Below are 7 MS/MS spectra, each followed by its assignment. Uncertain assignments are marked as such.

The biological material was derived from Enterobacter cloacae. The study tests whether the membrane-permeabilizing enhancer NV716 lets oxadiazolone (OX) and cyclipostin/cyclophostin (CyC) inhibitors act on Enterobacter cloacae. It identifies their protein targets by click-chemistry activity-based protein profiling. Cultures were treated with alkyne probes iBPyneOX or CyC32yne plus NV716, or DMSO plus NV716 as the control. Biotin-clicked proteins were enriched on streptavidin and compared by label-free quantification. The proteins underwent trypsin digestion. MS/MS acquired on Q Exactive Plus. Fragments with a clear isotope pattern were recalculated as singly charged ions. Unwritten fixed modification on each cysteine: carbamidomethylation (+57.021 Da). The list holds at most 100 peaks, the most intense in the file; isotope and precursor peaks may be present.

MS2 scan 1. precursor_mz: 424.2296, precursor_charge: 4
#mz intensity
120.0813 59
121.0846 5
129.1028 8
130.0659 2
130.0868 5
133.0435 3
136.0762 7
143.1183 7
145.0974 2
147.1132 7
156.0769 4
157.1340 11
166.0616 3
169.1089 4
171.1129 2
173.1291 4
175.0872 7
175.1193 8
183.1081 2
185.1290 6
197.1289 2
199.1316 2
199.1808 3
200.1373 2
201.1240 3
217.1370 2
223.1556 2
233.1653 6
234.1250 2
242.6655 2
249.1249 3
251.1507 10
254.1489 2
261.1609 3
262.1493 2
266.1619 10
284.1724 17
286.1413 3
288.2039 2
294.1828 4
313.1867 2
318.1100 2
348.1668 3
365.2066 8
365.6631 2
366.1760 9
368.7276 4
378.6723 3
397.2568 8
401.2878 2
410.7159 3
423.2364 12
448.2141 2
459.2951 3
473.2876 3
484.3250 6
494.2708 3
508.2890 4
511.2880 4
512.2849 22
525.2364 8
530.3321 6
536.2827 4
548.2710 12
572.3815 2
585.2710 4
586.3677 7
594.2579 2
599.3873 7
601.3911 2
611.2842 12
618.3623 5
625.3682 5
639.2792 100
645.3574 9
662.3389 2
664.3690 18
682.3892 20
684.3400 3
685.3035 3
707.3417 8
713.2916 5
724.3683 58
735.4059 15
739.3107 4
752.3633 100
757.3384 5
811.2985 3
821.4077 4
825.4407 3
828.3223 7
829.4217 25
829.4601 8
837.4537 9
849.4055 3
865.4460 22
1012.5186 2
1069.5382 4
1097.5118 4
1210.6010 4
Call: RAHCNLLFGLDLHK
Chance of being right: 99%
Elemental formula: C75H120N24O19S | Calculated mass: 1692.8882 Da | Mass error: +0.6 ppm | Cleavages seen: 11 of 13
Fragment annotation:
- 147.1132: y1
- 284.1724: y2
- 397.2568: y3
- 199.1316: y3^2
- 512.2849: y4
- 625.3682: y5
- 313.1867: y5^2
- 682.3892: y6
- 829.4601: y7
- 365.2066: b3
- 183.1081: b3^2
- 525.2364: b4
- 639.2792: b5
- 752.3633: b6
- 865.4460: b7
- 1012.5186: b8
- 1069.5382: b9
- 129.1028: y1-H2O
- 130.0868: y1-NH3
- 266.1619: y2-H2O
- 494.2708: y4-H2O
- 611.2842: a5
- 724.3683: a6
- 837.4537: a7
- 143.1183: internal-GL-CO
- 171.1129: internal-GL
- 223.1556: internal-LH-CO
- 233.1653: internal-LF-CO
- 251.1507: internal-LH
- 261.1609: internal-LF
- 286.1413: internal-GLD
- 366.1760: internal-DLH
- 120.0813: imm F
- 133.0435: imm C(cam)
- 121.0846: imm F+i

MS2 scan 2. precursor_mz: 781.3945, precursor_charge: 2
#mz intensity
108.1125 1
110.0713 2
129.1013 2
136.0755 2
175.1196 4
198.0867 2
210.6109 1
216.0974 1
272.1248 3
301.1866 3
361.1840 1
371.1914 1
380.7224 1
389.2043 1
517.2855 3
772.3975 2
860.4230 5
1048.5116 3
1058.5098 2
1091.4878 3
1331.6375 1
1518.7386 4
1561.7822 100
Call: TSTVVVDLDDRGER
Chance of being right: 90%
Elemental formula: C63H108N20O26 | Calculated mass: 1560.7744 Da | Mass error: +0.1 ppm | Cleavages seen: 5 of 13 | Protein: Aminoimidazole riboside kinase (HWQ14_16145, A0A7H8UH07) | Protein positions: 81-94
Fragment annotation:
- 175.1196: y1
- 361.1840: y3
- 517.2855: y4
- 860.4230: y7
- 389.2043: b4
- 272.1248: b3-H2O
- 371.1914: b4-H2O
- 772.3975: parent-H2O^2
- 1561.7822: parent

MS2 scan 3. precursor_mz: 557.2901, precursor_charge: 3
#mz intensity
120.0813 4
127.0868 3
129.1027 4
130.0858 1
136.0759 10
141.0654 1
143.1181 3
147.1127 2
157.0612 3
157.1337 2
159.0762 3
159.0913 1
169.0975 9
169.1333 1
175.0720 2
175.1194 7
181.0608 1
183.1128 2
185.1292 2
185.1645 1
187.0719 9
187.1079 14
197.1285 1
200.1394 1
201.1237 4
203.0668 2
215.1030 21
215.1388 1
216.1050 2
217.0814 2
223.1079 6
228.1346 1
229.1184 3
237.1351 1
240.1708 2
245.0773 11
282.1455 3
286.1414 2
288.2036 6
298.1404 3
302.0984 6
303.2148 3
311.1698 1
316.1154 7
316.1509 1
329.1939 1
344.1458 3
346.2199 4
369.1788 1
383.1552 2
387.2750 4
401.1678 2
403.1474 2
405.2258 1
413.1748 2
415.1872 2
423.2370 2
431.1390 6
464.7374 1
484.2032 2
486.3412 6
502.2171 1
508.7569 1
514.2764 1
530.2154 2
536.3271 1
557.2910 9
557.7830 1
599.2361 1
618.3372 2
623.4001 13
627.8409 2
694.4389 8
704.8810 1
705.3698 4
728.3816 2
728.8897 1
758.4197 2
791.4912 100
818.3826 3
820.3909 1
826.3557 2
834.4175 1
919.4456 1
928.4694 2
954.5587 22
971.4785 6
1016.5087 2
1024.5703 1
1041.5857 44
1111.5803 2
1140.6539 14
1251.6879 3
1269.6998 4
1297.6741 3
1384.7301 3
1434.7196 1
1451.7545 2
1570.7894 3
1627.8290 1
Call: VDADEVSYPAHVVLR
Chance of being right: 99%
Elemental formula: C74H116N20O24 | Calculated mass: 1668.8471 Da | Mass error: +0.8 ppm | Cleavages seen: 14 of 14
Fragment annotation:
- 175.1194: y1
- 288.2036: y2
- 387.2750: y3
- 486.3412: y4
- 623.4001: y5
- 694.4389: y6
- 791.4912: y7
- 954.5587: y8
- 1041.5857: y9
- 1140.6539: y10
- 1269.6998: y11
- 1384.7301: y12
- 728.3816: y13^2
- 1570.7894: y14
- 215.1030: b2
- 286.1414: b3
- 401.1678: b4
- 530.2154: b5
- 1251.6879: y11-H2O
- 383.1552: b4-H2O
- 187.1079: a2
- 502.2171: a5
- 557.2910: parent^3
- 159.0762: internal-DA-CO
- 169.0975: internal-PA
- 187.0719: internal-DA
- 201.1237: internal-EV-CO
- 217.0814: internal-DE-CO
- 229.1184: internal-EV
- 237.1351: internal-HV
- 245.0773: internal-DE
- 298.1404: internal-EVS-H2O
- 302.0984: internal-DAD
- 316.1154: internal-ADE
- 316.1509: internal-EVS
- 344.1458: internal-DEV
- 405.2258: internal-PAHV
- 431.1390: internal-DADE
- 136.0759: imm Y
- 216.1050: b2+i
- 728.8897: y13^2+i

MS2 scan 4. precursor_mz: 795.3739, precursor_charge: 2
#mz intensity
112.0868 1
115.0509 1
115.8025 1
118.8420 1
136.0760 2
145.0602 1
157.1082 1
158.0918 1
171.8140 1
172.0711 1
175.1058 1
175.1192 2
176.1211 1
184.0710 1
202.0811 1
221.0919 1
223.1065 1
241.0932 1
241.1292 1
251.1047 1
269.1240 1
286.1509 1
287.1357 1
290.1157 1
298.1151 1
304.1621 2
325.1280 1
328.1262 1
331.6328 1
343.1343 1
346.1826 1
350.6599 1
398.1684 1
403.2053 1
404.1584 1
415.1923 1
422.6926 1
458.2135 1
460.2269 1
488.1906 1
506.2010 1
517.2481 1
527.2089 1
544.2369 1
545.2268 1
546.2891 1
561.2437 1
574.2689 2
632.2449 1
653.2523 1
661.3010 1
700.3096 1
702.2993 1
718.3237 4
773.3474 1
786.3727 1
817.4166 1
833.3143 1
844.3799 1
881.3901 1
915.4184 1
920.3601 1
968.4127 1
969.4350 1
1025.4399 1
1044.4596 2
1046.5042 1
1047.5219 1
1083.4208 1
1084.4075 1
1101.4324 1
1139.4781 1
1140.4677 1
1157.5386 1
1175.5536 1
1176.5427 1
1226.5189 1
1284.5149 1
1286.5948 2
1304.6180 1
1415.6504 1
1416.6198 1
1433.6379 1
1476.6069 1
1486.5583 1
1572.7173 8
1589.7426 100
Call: REEESAAAAEIEER
Chance of being right: 60%
Fragment annotation:
- 175.1192: y1
- 304.1621: y2
- 546.2891: y4
- 1046.5042: y10
- 1175.5536: y11
- 1433.6379: y13
- 286.1509: b2
- 415.1923: b3
- 544.2369: b4
- 773.3474: b7
- 844.3799: b8
- 422.6926: b8^2
- 915.4184: b9
- 458.2135: b9^2
- 1044.4596: b10
- 1157.5386: b11
- 1286.5948: b12
- 157.1082: y1-H2O
- 158.0918: y1-NH3
- 287.1357: y2-NH3
- 1416.6198: y13-NH3
- 269.1240: b2-NH3
- 398.1684: b3-NH3
- 527.2089: b4-NH3
- 786.3727: parent-H2O^2
- 1589.7426: parent
- 112.0868: imm R-NH3
- 176.1211: y1+i

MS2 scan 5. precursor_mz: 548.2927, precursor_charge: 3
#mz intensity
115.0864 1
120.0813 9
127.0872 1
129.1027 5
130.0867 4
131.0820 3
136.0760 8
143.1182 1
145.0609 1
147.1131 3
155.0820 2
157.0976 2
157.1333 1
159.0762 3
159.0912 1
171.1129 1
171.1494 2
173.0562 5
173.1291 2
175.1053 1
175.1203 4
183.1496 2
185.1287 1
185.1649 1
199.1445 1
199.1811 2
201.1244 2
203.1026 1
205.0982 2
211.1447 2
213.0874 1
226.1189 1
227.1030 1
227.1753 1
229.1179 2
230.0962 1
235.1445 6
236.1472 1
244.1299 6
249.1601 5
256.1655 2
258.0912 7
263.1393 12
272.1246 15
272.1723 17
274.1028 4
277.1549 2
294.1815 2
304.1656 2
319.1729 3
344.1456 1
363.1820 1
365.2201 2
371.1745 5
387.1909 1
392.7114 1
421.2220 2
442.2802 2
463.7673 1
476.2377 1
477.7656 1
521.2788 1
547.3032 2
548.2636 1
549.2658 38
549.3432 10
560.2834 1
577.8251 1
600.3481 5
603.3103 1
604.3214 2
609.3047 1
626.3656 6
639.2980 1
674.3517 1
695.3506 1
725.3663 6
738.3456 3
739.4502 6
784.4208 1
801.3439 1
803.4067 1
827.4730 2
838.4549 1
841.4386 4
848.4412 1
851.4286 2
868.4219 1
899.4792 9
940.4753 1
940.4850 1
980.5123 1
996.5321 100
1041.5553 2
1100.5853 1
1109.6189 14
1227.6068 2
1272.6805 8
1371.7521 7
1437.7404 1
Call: DGVVYLPCIKPEPR
Chance of being right: 99%
Elemental formula: C74H119N19O21S | Calculated mass: 1641.8549 Da | Mass error: +0.9 ppm | Cleavages seen: 10 of 13
Fragment annotation:
- 175.1203: y1
- 272.1723: y2
- 626.3656: y5
- 739.4502: y6
- 899.4792: y7
- 996.5321: y8
- 1109.6189: y9
- 1272.6805: y10
- 1371.7521: y11
- 173.0562: b2
- 272.1246: b3
- 145.0609: a2
- 244.1299: a3
- 129.1027: internal-GV-CO
- 157.0976: internal-GV
- 171.1494: internal-VV-CO
- 183.1496: internal-LP-CO
- 199.1445: internal-VV
- 211.1447: internal-LP
- 227.1030: internal-PE
- 230.0962: internal-PC-CO
- 235.1445: internal-VY-CO
- 249.1601: internal-YL-CO
- 256.1655: internal-GVV
- 258.0912: internal-PC
- 263.1393: internal-VY
- 277.1549: internal-YL
- 371.1745: internal-LPC
- 725.3663: internal-PCIKPE
- 136.0760: imm Y
- 236.1472: internal-VY-CO+i

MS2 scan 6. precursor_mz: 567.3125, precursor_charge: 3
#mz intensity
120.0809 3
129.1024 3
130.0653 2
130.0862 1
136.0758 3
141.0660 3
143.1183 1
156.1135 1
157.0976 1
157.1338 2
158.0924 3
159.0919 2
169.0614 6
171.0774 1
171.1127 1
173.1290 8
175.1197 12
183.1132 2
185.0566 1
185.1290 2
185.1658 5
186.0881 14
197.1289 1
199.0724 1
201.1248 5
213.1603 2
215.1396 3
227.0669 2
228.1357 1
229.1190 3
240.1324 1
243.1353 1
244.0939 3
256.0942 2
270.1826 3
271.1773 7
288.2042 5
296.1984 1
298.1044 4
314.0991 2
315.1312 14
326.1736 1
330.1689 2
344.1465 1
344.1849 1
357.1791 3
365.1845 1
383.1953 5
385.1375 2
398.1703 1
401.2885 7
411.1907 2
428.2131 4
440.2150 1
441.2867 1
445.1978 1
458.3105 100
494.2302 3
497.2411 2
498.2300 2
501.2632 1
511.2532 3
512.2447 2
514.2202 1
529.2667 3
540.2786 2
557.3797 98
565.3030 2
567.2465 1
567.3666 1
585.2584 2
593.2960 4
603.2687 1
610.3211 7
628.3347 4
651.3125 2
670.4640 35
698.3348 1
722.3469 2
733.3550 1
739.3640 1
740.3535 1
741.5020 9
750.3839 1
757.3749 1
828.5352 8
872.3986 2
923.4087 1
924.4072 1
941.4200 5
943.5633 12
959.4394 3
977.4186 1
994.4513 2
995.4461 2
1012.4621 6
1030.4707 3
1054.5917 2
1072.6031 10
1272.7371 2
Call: ANELTVEDSAIVGIIR
Chance of being right: 99%
Elemental formula: C73H126N20O26 | Calculated mass: 1698.9152 Da | Mass error: +0.3 ppm | Cleavages seen: 14 of 15 | Protein: Lon protease (lon, A0A7H8UKE8) | Protein positions: 518-533
Fragment annotation:
- 175.1197: y1
- 288.2042: y2
- 401.2885: y3
- 458.3105: y4
- 557.3797: y5
- 670.4640: y6
- 741.5020: y7
- 828.5352: y8
- 943.5633: y9
- 1072.6031: y10
- 186.0881: b2
- 315.1312: b3
- 428.2131: b4
- 529.2667: b5
- 628.3347: b6
- 757.3749: b7
- 872.3986: b8
- 959.4394: b9
- 1030.4707: b10
- 271.1773: y2-NH3
- 441.2867: y4-NH3
- 1054.5917: y10-H2O
- 169.0614: b2-NH3
- 298.1044: b3-NH3
- 411.1907: b4-NH3
- 511.2532: b5-H2O
- 610.3211: b6-H2O
- 739.3640: b7-H2O
- 740.3535: b7-NH3
- 941.4200: b9-H2O
- 1012.4621: b10-H2O
- 158.0924: a2
- 129.1024: internal-VG-CO
- 143.1183: internal-GI-CO
- 157.0976: internal-VG
- 157.1338: internal-AI-CO
- 171.1127: internal-GI
- 173.1290: internal-TV-CO
- 183.1132: internal-TV-H2O
- 185.1290: internal-AI
- 185.1658: internal-IV-CO
- 197.1289: internal-LT-H2O
- 201.1248: internal-TV
- 213.1603: internal-IV
- 215.1396: internal-LT
- 229.1190: internal-VE
- 243.1353: internal-EL
- 244.0939: internal-NE
- 270.1826: internal-IVG
- 326.1736: internal-ELT-H2O
- 330.1689: internal-TVE
- 344.1465: internal-VED
- 344.1849: internal-ELT
- 357.1791: internal-NEL
- 445.1978: internal-TVED

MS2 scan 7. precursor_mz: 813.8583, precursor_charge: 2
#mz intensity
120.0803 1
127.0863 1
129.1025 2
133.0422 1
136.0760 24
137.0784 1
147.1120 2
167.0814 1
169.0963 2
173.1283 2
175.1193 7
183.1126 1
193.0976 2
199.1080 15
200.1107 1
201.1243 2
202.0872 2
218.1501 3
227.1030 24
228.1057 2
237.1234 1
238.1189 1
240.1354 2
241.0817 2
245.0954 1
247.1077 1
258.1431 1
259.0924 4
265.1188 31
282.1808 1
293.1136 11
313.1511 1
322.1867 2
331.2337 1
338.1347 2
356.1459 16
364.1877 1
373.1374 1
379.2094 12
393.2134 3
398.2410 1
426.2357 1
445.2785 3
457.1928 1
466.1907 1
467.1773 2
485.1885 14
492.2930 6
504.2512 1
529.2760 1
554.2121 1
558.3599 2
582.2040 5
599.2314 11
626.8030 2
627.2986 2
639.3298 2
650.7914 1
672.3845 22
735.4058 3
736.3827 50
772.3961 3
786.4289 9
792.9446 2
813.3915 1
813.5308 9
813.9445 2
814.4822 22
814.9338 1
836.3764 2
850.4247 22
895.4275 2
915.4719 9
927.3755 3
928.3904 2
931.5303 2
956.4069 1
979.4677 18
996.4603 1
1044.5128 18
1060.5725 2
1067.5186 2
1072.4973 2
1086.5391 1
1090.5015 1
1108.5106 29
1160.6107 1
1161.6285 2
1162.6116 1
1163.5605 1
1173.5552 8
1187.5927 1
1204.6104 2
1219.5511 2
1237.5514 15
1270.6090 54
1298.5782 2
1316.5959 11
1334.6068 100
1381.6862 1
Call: YEPEEENPM[Oxidation]LGFR
Chance of being right: 99%
Elemental formula: C71H103N17O25S | Calculated mass: 1625.7032 Da | Mass error: -0.7 ppm | Cleavages seen: 11 of 12
Fragment annotation:
- 175.1193: y1
- 322.1867: y2
- 379.2094: y3
- 492.2930: y4
- 639.3298: y5
- 736.3827: y6
- 850.4247: y7
- 979.4677: y8
- 1108.5106: y9
- 1237.5514: y10
- 1334.6068: y11
- 293.1136: b2
- 672.3845: y6-CH4SO
- 786.4289: y7-CH4SO
- 915.4719: y8-CH4SO
- 1044.5128: y9-CH4SO
- 1090.5015: y9-H2O
- 1173.5552: y10-CH4SO
- 1219.5511: y10-H2O
- 1270.6090: y11-CH4SO
- 1316.5959: y11-H2O
- 265.1188: a2
- 199.1080: internal-EP-CO
- 227.1030: internal-EP
- 241.0817: internal-EE-H2O
- 245.0954: internal-PM[Oxidation]
- 259.0924: internal-EE
- 338.1347: internal-EPE-H2O
- 356.1459: internal-EPE
- 373.1374: internal-EEN
- 485.1885: internal-EPEE
- 599.2314: internal-PEEEN
- 120.0803: imm F
- 136.0760: imm Y
- 137.0784: imm Y+i
- 200.1107: internal-EP-CO+i
- 228.1057: internal-EP+i